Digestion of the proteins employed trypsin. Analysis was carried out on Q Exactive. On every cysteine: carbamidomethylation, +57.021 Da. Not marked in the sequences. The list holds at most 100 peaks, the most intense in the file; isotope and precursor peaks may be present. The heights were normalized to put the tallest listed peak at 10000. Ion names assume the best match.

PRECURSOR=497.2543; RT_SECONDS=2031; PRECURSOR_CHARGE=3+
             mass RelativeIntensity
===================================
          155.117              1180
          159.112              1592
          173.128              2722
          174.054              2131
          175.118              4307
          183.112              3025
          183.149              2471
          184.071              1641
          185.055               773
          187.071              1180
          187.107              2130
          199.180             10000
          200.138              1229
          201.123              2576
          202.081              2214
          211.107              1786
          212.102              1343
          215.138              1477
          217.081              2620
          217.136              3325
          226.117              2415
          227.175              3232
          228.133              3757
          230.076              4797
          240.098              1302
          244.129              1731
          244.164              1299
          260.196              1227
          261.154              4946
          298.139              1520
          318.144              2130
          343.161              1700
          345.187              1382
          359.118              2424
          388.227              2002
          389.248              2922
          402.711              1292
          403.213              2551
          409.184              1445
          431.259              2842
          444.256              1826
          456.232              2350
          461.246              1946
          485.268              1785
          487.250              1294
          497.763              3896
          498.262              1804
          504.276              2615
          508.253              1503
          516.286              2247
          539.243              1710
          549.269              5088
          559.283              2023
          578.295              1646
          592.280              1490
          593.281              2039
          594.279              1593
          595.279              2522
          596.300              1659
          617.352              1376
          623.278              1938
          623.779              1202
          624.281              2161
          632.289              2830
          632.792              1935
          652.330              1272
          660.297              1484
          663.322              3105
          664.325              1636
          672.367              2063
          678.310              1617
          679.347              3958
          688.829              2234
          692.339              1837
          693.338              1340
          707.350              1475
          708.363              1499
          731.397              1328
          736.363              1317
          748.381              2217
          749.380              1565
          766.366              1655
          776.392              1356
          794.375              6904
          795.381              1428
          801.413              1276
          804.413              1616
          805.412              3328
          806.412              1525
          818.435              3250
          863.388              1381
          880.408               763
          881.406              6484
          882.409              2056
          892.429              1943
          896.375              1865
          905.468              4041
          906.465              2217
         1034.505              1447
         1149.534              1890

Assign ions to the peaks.
175.118 y1; 804.413 y6; 402.711 y6^2; 905.468 y7; 1034.505 y8; 1149.534 y9; 632.289 y10^2; 688.829 y11^2; 227.175 b2; 559.283 y4-NH3; 623.278 y10-H2O^2; 199.180 a2; 623.779 y10-H2O^2 13C; 632.792 y10^2 13C; 906.465 y7 13C

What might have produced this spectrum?
1. ILNDETVEQLCR - 90%

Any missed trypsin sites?
None present.